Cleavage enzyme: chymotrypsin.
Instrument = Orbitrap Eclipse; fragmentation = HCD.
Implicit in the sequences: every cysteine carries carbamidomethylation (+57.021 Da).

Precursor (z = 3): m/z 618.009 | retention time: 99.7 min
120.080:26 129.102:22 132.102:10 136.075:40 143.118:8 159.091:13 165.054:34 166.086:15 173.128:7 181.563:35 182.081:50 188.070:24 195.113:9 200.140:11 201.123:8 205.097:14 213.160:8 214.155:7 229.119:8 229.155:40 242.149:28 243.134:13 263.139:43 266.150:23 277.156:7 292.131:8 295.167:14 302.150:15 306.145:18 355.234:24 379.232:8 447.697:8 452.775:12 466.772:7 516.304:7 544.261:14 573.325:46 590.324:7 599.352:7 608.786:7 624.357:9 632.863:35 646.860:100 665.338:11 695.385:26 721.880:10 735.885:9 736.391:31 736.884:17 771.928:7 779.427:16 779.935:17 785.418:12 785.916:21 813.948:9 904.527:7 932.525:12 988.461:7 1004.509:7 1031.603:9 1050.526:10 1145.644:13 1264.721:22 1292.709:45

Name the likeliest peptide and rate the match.
ITDIRHPVVNFPPALY, 98%

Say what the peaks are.
120.080 immonium F, 136.075 immonium Y, 182.081 y1, 266.150 PPA internal, 277.156 y2-18, 295.167 y2, 379.232 PPAL internal, 466.772 b8^2, 516.304 b9^2, 573.325 b10^2, 599.352 b5, 646.860 b11^2, 695.385 b12^2, 779.427 b14^2, 779.935 b14^2 13C, 932.525 b8, 1031.603 b9, 1145.644 b10, 1264.721 a11, 1292.709 b11

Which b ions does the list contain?
b5, b8, b9, b10, b11, b12 and b14.

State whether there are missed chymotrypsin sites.
It contains 1, located after L15.